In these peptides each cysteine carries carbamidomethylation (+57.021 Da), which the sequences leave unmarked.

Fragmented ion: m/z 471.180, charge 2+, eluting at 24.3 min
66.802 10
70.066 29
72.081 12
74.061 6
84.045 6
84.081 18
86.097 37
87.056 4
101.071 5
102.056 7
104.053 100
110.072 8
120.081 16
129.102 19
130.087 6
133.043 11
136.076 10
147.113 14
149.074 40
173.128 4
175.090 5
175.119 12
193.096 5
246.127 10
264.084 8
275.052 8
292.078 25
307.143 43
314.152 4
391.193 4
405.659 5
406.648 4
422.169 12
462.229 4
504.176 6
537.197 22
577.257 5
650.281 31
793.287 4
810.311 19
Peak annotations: Imm-M (104.053) | y(2) (307.143) | Imm-L/I (86.097) | y(5) (650.281) | b(2) (292.078) | y(4) (537.197) | y(6) (810.311) | y(1)-H2O (129.102) | Imm-K-NH3 (84.081) | y(1) (147.113) | y(3) (422.169) | Imm-C(cam) (133.043) | a(2) (264.084) | y(1)-NH3 (130.087) | internal CIDD (504.176) | y(6)++ (405.659) | y(6)-NH3 (793.287)
Call: MCIDDCK
Estimated confidence: very high
Also possible: none
Formula: C35H60N10O14S3; Share of listed intensity explained: 64%; Taxon: Giardia intestinalis; Residues the ladder does not order: none

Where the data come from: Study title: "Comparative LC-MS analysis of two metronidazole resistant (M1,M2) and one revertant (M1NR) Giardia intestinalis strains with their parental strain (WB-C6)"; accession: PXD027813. Taxon: Giardia lamblia ATCC 50803. Recorded for this sample: material: trophozoite cells; medium: TYI-S-33; strain: WB-C6; genotype: parental, metronidazole sensitive. Digestion enzyme: trypsin. Peptides were fragmented with HCD and the spectra were recorded on Q Exactive Plus.